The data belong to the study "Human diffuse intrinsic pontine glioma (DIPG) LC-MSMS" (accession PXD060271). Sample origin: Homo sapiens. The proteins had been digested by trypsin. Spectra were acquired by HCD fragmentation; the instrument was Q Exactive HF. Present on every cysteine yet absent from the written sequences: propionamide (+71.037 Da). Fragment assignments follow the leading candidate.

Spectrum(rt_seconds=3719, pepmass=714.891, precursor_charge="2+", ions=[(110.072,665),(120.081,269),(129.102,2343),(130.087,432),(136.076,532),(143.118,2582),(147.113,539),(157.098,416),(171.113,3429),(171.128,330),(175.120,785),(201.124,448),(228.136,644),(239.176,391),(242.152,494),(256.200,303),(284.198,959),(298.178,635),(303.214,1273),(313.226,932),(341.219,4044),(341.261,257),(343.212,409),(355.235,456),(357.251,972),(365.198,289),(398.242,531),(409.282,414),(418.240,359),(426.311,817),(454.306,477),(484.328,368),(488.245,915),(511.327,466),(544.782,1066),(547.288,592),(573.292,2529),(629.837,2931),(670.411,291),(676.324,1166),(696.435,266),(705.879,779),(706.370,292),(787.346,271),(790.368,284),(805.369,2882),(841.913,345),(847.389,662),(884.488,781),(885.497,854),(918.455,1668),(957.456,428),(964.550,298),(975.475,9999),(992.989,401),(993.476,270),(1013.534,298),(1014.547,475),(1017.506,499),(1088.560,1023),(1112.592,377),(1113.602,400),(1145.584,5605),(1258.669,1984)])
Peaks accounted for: y1-H2O at 129.10 | y1-NH3 at 130.09 | a2 at 143.12 | y1 at 147.11 | b2 at 171.11 | int GIG at 228.14 | a3 at 256.20 | b3 at 284.20 | y2 at 303.21 | a4 at 313.23 | b4 at 341.22 | y3 at 418.24 | a5 at 426.31 | b5 at 454.31 | y8^2 at 488.25 | b6 at 511.33 | y9^2 at 544.78 | y4 at 547.29 | y10^2 at 573.29 | y11^2 at 629.84 | y5 at 676.32 | p-H2O^2 at 705.88 | p-NH3^2 at 706.37 | y6-H2O at 787.35 | y6 at 805.37 | y7 at 918.46 | y8-H2O at 957.46 | y8 at 975.48 | y9 at 1088.56 | y10 at 1145.58 | y11 at 1258.67
Peptide call: AVIGIGIEEEDRK [99%]
Chemical formula: C61H105N17O22
Calculated monoisotopic mass: 1427.7620 Da
Matched intensity: 78%
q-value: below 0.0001
Protein match: Pre-mRNA-processing factor 6 (PRPF6, O94906)
Taxon: Homo sapiens
Precursor neutral mass: 1427.767 Da